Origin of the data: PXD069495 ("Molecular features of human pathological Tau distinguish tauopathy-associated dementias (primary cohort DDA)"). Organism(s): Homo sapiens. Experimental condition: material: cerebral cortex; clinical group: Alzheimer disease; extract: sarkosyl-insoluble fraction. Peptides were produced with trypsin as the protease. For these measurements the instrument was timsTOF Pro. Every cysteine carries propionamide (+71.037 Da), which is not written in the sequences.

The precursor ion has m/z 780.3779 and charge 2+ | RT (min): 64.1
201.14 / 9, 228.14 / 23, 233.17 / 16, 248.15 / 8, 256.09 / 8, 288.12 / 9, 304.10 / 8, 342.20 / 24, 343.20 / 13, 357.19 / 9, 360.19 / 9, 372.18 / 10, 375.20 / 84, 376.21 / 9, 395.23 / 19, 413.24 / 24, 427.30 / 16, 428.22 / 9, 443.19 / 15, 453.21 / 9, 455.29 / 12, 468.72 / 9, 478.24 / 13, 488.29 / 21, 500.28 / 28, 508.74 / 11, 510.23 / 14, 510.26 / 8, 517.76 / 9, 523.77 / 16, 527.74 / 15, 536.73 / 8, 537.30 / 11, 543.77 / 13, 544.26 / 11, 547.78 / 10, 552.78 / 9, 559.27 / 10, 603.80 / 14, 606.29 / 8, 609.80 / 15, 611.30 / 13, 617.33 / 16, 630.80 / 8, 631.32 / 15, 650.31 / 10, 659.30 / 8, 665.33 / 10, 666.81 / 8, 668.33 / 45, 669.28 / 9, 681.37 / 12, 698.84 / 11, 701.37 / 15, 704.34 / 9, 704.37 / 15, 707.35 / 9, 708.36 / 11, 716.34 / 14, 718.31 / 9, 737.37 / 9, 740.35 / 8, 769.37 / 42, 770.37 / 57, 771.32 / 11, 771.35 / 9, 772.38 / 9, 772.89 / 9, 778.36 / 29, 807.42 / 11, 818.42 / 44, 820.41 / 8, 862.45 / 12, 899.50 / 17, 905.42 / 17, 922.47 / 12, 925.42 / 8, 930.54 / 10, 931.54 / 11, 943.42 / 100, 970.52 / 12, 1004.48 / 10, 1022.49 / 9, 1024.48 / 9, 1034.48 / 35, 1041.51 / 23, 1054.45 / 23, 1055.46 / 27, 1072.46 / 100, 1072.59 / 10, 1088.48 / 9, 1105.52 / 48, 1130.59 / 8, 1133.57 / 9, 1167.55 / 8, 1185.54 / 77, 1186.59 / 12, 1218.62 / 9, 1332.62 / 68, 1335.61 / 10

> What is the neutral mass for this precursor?
1558.741 Da, from (m/z − 1.00728) × 2.

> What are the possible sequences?
NIFIECTGTDFTK, 0.99

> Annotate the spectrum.
y3 395.23
y4 510.26
y5 611.30
y6 668.33
y7 769.37
y8 943.42
y9 1072.46
y9++ 536.73
y10 1185.54
y11 1332.62
y11++ 666.81
b2 228.14
b3 375.20
b4 488.29
b5 617.33
y6-H2O 650.31
y9-H2O 1054.45
y10-H2O 1167.55
b3-H2O 357.19
int(EC) 304.10
y9-H2O M+1 1055.46
Another precursor seems to contribute: LDLIAQQMM(ox)PEVR (2+, m/z 780.40): b3 342.20, b4 455.29, y4 500.28, y6 778.36, y8 1034.48, y9 1105.52